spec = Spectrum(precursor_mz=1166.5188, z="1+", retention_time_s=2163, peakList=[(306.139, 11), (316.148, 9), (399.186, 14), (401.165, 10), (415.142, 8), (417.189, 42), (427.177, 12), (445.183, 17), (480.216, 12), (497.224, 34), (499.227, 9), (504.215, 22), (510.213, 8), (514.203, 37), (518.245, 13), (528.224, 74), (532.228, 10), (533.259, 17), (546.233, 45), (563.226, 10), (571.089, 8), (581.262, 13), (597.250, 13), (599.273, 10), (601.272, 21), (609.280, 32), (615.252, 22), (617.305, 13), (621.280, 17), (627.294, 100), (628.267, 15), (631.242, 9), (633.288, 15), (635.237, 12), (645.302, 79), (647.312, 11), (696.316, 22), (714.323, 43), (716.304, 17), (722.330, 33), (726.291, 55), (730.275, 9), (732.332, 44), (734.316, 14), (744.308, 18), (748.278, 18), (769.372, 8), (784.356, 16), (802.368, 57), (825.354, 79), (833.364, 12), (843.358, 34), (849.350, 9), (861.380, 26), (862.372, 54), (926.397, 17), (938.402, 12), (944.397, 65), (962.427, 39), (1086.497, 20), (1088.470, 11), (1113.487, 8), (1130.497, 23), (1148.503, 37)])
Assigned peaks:
306.139,y2
316.148,b3
417.189,a4
445.183,b4
518.245,a5
528.224,b5-H2O
546.233,b5
617.305,a6
621.280,y5
627.294,b6-H2O
645.302,b6
714.323,b7-H2O
722.330,y6
732.332,b7
833.364,y7-H2O
843.358,b8-H2O
861.380,b8
938.402,y8
944.397,b9-H2O
962.427,b9
1148.503,parent-H2O
Candidates, best first:
  DISETVSETW - 0.99
Modifications: none
Precursor mass error: -2.0 ppm
Matched intensity: 48%
Cleavages seen: 8 of 9
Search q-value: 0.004
Protein match: GTPase-activating protein and VPS9 domain-containing protein 1 (GAPVD1, Q14C86)
Residues: 646-655
Organism: Homo sapiens
Neutral mass: 1165.512 Da
Residues the ladder does not order: D1-I2

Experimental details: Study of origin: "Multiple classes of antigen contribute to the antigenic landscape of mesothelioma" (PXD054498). Organism of origin: Homo sapiens. Sample preparation did not include digestion with a protease. Instrument of acquisition: Bruker Daltonics timsTOF series.